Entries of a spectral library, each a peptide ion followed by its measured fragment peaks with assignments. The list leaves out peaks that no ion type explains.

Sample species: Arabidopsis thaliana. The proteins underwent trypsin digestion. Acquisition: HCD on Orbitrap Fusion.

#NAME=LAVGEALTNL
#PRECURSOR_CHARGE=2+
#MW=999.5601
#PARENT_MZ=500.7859
| mass/charge | int | Annotation |
| ---: | ---: | ---: |
| 86.096 | 1000 | imm(L/I) |
| 87.055 | 139 | imm(N) |
| 132.102 | 251 | y1 |
| 157.133 | 326 | a2 |
| 185.128 | 419 | b2 |
| 216.097 | 146 | internal TN |
| 229.119 | 113 | y2-17 |
| 246.144 | 154 | y2 |
| 258.108 | 200 | internal GEA |
| 284.197 | 94 | b3 |
| 286.142 | 72 | internal VGE |
| 286.177 | 75 | internal ALT |
| 330.168 | 111 | y3-17 |
| 347.192 | 83 | y3 |
| 357.176 | 144 | internal AVGE |
| 371.193 | 101 | internal GEAL |
| 470.262 | 92 | b5 |
| 513.303 | 111 | y5-18 |
| 541.301 | 237 | b6 |
| 654.380 | 98 | b7 |
$$$$
Confidence: 0.99

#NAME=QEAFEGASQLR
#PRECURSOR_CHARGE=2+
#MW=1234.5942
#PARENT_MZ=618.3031
| mass/charge | int | Annotation |
| ---: | ---: | ---: |
| 101.071 | 88 | a1 |
| 120.080 | 517 | imm(F) |
| 158.092 | 42 | y1-17 |
| 175.119 | 158 | y1 |
| 191.118 | 92 | internal AF-28 |
| 219.115 | 55 | internal AF |
| 230.114 | 148 | a2 |
| 240.098 | 164 | b2-18 |
| 241.081 | 66 | b2-17 |
| 258.109 | 224 | b2 |
| 277.120 | 85 | internal FE |
| 311.136 | 132 | b3-18 |
| 312.118 | 143 | b3-17 |
| 329.146 | 170 | b3 |
| 416.262 | 63 | y3 |
| 503.296 | 175 | y4 |
| 574.333 | 111 | y5 |
| 587.242 | 66 | b5-18 |
| 609.300 | 878 | precursor-18^2+ |
| 631.353 | 1000 | y6 |
| 742.382 | 154 | y7-18 |
| 760.396 | 734 | y7 |
| 907.465 | 494 | y8 |
| 978.501 | 670 | y9 |
$$$$
Confidence: 0.99